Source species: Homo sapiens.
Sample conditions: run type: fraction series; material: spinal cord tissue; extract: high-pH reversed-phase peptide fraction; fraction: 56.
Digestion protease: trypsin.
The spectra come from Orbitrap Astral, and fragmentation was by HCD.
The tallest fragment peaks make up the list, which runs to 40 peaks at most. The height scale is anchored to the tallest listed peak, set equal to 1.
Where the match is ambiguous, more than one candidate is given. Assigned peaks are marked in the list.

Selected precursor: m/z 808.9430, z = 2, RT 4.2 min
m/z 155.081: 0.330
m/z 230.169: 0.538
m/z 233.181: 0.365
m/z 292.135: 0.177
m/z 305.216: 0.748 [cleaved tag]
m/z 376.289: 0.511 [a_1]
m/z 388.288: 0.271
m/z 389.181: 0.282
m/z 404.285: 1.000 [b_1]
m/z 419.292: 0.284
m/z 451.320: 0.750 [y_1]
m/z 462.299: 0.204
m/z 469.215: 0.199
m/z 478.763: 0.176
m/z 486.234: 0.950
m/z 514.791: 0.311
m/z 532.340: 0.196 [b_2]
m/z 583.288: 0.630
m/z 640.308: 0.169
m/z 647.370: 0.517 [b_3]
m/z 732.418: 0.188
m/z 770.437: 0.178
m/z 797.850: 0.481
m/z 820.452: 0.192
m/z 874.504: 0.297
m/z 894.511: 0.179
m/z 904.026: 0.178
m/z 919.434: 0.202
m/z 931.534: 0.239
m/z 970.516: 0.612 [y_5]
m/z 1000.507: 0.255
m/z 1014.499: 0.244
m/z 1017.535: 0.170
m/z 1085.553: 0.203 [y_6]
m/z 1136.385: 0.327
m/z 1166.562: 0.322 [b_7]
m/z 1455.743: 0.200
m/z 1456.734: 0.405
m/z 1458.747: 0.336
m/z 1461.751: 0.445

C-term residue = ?
Lysine, i.e. K.

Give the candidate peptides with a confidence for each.
(tmtpro)-VQDFQEDK(tmtpro), fairly confident

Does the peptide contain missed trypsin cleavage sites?
None.

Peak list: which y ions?
y1, y5 and y6.

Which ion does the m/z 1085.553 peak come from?
m/z 1085.553 represents y_6, namely the last 6 residues (DFQEDK), charge 1+.

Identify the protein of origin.
Phytanoyl-CoA dioxygenase, peroxisomal (PHYH, O14832), residues 121 to 128.